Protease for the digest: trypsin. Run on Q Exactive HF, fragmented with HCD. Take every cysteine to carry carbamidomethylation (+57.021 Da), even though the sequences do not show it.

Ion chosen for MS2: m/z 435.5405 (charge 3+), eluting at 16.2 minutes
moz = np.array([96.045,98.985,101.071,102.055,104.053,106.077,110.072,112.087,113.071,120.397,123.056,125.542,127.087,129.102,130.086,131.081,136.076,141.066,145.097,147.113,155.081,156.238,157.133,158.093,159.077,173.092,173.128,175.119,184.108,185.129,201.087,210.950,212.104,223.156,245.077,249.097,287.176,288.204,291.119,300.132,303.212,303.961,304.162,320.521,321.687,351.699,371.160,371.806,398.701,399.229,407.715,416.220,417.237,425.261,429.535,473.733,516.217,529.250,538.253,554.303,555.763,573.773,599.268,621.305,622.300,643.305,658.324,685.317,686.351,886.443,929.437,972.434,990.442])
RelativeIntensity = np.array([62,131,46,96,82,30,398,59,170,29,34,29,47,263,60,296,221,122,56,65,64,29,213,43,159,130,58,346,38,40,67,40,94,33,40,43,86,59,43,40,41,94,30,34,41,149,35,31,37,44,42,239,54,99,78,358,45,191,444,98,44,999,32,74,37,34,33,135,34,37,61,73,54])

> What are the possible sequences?
GTAEDEERLER
Conf.: very strong, 99%

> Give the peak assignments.
* 102.055 = imm E
* 112.087 = imm R-NH3
* 131.081 = a2
* 141.066 = b2-H2O
* 145.097 = internal TA-CO
* 155.081 = internal TA-H2O
* 158.093 = y1-NH3
* 159.077 = b2
* 173.092 = internal TA
* 175.119 = y1
* 201.087 = internal AE
* 212.104 = b3-H2O
* 245.077 = internal ED
* 287.176 = y4^2
* 304.162 = y2
* 351.699 = y5^2
* 416.220 = y6^2
* 429.535 = prec-H2O^3
* 473.733 = y7^2
* 529.250 = y8-H2O^2
* 538.253 = y8^2
* 573.773 = y9^2
* 929.437 = y7-NH3

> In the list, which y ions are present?
y1, y2, y4, y5, y6, y7, y8 and y9.

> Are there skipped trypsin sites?
1 found, after R8.

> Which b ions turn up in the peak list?
b2.

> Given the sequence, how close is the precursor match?
From the calculated m/z, 435.5408, an error of -0.6 ppm follows.